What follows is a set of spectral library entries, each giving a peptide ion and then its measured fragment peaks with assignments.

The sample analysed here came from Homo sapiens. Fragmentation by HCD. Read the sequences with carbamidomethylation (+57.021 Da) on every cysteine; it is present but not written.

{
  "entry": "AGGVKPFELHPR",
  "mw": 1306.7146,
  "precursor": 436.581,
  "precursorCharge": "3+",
  "mz": [110.072,120.081,129.066,129.103,136.076,147.113,175.119,184.158,185.165,213.161,219.150,251.151,257.162,261.661,272.172,333.190,409.232,423.225,427.742,448.245,476.267,496.252,512.292,522.317,531.272,560.339,600.304,609.341,618.848,644.342,651.358,657.378,658.367,660.314,683.348,697.402,701.363,786.417,895.481,899.502],
  "intensity": [34.3,22.8,14.8,80.5,13.8,9.1,26.0,8.2,16.3,12.9,7.9,11.2,15.4,8.0,100.0,10.4,46.1,7.3,9.4,6.8,10.3,25.2,7.7,31.1,13.6,7.7,10.9,8.9,14.6,10.2,12.2,9.5,8.0,11.6,7.8,13.1,7.3,29.0,38.4,16.9],
  "annotation": ["immonium H","immonium F","b2","","","","y1","","","","","internal LH","","y4++","y2","","y3","","","y7++","","","y8++","y4","","","","","y11++","","y5","b7","","","","","","b8","y7","b9"]
}
Reliability: very high, 99%

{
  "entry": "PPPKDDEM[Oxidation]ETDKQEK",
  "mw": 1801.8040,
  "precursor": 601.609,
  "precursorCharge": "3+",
  "mz": [126.055,129.102,130.086,147.113,167.118,195.113,226.155,244.166,258.146,276.155,383.174,386.203,387.188,404.213,515.577,532.308,537.243,547.922,548.259,553.260,563.260,563.591,569.258,569.927,580.949,587.640,647.342,682.309,699.811,724.340,748.385,756.338,763.864,772.857,795.857,804.854,821.384,853.379,877.435,1383.584],
  "intensity": [48.7,100.0,18.5,38.5,35.8,23.2,27.4,21.6,25.3,29.8,42.3,30.4,19.3,33.1,18.7,42.7,15.9,32.6,43.6,29.8,19.4,31.4,47.0,48.7,19.8,18.7,24.2,18.5,20.3,16.8,50.6,26.9,17.8,65.9,23.0,79.8,52.1,48.0,26.0,19.9],
  "annotation": ["","y1-H2O","y1-NH3","y1","a2","b2","internal PK","","y2-H2O","y2","","y3-H2O","y3-NH3","y3","","y4","","","","internal PPKDD","","","y14+++","","","","y5","internal PPKDDE","","","y6","y12++","","y13-CH4SO++","y13-H2O++","y13++","y14-CH4SO++","y14++","y7","y11"]
}
Reliability: very high, 99%